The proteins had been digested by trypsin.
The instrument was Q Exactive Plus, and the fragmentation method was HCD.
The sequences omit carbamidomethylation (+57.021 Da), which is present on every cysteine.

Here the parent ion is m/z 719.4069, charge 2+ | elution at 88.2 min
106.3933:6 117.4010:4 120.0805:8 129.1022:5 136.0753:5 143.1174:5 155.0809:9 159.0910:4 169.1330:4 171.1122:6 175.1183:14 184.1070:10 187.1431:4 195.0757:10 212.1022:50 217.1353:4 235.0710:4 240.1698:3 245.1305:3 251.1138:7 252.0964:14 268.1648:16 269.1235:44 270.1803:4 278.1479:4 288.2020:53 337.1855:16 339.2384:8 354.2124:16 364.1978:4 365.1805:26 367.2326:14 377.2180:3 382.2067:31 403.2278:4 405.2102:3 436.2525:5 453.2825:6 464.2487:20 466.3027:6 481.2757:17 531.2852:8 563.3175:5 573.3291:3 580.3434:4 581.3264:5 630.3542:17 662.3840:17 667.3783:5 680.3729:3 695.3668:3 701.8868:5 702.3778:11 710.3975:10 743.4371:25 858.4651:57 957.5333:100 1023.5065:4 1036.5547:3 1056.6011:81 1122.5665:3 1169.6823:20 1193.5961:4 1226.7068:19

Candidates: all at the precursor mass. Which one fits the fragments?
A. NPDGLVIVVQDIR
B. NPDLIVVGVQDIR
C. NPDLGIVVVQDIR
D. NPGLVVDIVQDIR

Candidate D.

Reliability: almost certain
Annotated peaks:
- y1, 175.1183
- y2, 288.2020
- y3, 403.2278
- y4, 531.2852
- y5, 630.3542
- y6, 743.4371
- y7, 858.4651
- y8, 957.5333
- y9, 1056.6011
- y10, 1169.6823
- y11, 1226.7068
- y12 2+, 662.3840
- b2, 212.1022
- b3, 269.1235
- b4, 382.2067
- b5, 481.2757
- b6, 580.3434
- b7, 695.3668
- b2-NH3, 195.0757
- b3-H2O, 251.1138
- b3-NH3, 252.0964
- b4-H2O, 364.1978
- b4-NH3, 365.1805
- b5-NH3, 464.2487
- b6-NH3, 563.3175
- a2, 184.1070
- a4, 354.2124
- a5, 453.2825
- a7, 667.3783
- parent-H2O 2+, 710.3975
- GL-CO internal, 143.1174
- PG internal, 155.0809
- GL internal, 171.1122
- PGL internal, 268.1648
- GLV internal, 270.1803
- PGLV internal, 367.2326
- PGLVV internal, 466.3027
- PGLVVD internal, 581.3264